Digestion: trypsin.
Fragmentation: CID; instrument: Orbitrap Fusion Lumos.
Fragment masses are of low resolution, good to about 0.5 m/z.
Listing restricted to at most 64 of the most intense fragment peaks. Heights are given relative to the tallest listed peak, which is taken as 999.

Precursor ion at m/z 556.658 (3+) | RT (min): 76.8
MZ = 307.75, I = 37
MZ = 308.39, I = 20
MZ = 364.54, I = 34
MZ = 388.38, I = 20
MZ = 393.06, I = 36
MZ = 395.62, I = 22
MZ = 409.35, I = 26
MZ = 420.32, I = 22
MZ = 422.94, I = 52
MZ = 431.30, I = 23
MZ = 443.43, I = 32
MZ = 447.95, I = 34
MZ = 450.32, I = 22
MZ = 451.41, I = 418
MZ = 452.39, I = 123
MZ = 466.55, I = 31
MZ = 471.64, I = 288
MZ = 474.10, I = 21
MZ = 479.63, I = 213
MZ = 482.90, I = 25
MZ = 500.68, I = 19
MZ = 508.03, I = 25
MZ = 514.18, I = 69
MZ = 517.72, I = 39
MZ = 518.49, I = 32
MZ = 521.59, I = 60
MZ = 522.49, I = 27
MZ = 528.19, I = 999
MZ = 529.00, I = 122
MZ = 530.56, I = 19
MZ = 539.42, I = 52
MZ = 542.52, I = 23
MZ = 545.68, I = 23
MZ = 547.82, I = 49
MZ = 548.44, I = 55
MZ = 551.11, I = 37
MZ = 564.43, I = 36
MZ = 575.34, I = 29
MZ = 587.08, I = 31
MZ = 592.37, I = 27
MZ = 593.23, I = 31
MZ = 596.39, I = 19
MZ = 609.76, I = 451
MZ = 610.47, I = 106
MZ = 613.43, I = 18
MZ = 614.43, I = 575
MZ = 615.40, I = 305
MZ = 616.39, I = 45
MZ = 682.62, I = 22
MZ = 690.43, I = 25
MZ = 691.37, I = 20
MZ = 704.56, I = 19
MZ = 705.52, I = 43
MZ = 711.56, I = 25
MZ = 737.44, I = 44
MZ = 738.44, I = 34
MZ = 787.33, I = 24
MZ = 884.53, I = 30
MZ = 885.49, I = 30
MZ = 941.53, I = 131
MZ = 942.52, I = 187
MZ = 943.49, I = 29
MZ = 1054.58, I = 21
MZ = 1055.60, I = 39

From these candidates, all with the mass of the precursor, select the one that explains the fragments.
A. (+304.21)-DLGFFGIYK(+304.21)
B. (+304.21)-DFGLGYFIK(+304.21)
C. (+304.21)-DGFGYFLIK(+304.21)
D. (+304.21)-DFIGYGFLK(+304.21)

Result: A, (+304.21)-DLGFFGIYK(+304.21). b and y ions matched in the spectrum: 12 for A, 8 for B, 5 for C and 7 for D.

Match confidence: 99%
Identified fragments:
ion	m/z
b1	420.32
y1	451.41
y1 M+1	452.39
y5^2	466.55
b6^2	471.64
b7^2	528.19
b8^2	609.76
y2	614.43
y2 M+1	615.40
b4	737.44
b5	884.53
b6	941.53
b7	1054.58